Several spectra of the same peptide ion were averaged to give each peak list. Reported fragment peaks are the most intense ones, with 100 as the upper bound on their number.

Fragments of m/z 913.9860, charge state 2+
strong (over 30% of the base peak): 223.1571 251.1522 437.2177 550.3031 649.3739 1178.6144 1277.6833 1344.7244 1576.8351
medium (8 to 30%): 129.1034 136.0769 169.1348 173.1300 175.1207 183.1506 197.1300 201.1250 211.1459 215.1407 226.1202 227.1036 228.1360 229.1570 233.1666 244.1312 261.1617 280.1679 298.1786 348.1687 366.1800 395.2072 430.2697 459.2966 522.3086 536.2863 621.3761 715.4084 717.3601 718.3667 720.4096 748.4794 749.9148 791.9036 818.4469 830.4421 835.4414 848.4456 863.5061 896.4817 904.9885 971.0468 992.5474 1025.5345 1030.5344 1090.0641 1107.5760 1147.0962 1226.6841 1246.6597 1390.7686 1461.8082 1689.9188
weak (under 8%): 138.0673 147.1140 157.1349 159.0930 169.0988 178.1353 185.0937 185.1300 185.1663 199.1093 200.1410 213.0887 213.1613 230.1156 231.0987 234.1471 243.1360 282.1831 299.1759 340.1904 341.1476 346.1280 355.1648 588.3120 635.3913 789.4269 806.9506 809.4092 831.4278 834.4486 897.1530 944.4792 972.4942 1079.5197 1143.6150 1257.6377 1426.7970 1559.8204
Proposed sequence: HLDALVADEDLSRFIL (99%)
Monoisotopic mass: 1825.9574 Da | Share of listed intensity explained: 57% | Bond coverage: 14 of 15 | Organism: Escherichia coli
Peak labels: int. AL-CO = 157.1349, int. LS-CO = 173.1300, int. AL = 185.1300, int. LV-CO = 185.1663, int. LS = 201.1250, int. LV = 213.1613, a2 = 223.1571, int. FI-CO = 233.1666, b2 = 251.1522, int. FI = 261.1617, b3-H2O = 348.1687, b3 = 366.1800, b4 = 437.2177, a5 = 522.3086, b5 = 550.3031, a6 = 621.3761, y5 = 635.3913, b6 = 649.3739, b13(2+) = 718.3667, b7 = 720.4096, y6 = 748.4794, b14(2+) = 791.9036, b8 = 835.4414, b15(2+) = 848.4456, y7 = 863.5061, p-H2O(2+) = 904.9885, y8 = 992.5474, y9 = 1107.5760, y10 = 1178.6144, y11 = 1277.6833, y12 = 1390.7686, y13 = 1461.8082, y14-NH3 = 1559.8204, y14 = 1576.8351, y15 = 1689.9188

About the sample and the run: Organism of origin: Escherichia coli. The method of fragmentation was HCD.